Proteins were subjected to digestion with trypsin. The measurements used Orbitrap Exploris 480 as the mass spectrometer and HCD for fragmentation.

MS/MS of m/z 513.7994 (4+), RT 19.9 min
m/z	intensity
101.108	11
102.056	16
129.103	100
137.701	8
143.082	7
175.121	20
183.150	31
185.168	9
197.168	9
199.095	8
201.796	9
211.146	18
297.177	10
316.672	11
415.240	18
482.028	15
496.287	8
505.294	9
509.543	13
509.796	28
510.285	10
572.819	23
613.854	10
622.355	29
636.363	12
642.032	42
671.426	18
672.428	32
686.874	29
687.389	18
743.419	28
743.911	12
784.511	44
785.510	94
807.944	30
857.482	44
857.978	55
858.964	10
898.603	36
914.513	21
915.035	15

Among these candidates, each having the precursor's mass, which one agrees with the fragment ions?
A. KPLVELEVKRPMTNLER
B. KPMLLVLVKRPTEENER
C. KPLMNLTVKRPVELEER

A. Counting the matched b and y ions gives 10 for A, 2 for B and 3 for C.

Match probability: 0.99
What each peak is: y14²⁺ 13C 857.978; y14²⁺ 857.482; y16³⁺ 642.032; y13²⁺ 807.944; y10²⁺ 622.355; y11²⁺ 686.874; y12²⁺ 743.419; precursor-NH3⁴⁺ 13C 509.796; y9²⁺ 572.819; y1 175.121; b4-NH3²⁺ 211.146; y10³⁺ 415.240; immonium E 102.056; precursor-NH3⁴⁺ 509.543; a1 101.108; y5²⁺ 316.672